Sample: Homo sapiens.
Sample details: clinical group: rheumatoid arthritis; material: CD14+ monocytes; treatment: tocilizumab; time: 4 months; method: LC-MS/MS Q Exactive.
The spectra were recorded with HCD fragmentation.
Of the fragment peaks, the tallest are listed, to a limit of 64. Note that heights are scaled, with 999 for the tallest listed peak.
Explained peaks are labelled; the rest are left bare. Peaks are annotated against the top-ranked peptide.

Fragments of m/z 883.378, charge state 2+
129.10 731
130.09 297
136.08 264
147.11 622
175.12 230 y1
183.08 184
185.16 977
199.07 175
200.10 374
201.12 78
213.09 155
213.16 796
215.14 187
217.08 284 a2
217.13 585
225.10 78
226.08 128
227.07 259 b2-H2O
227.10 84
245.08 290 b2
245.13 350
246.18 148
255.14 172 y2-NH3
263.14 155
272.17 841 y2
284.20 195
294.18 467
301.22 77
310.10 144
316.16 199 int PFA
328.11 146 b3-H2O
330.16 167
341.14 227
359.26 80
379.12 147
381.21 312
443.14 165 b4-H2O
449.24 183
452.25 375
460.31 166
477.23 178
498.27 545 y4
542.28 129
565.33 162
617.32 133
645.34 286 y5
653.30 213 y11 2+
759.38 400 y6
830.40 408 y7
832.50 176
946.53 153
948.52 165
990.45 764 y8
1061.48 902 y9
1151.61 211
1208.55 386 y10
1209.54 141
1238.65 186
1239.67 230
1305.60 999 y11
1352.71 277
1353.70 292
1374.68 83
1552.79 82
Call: EDTDPFAC[Carbamidomethyl]ANFPEPR
Confidence in the match: 99%
Molecular formula: C76H108N20O27S
Theoretical neutral mass: 1764.7413 Da
Protein: FH1/FH2 domain-containing protein 1 (FHOD1, Q9Y613)
Residues whose order the peaks leave open: E1-D2, T3-D4, P12-E13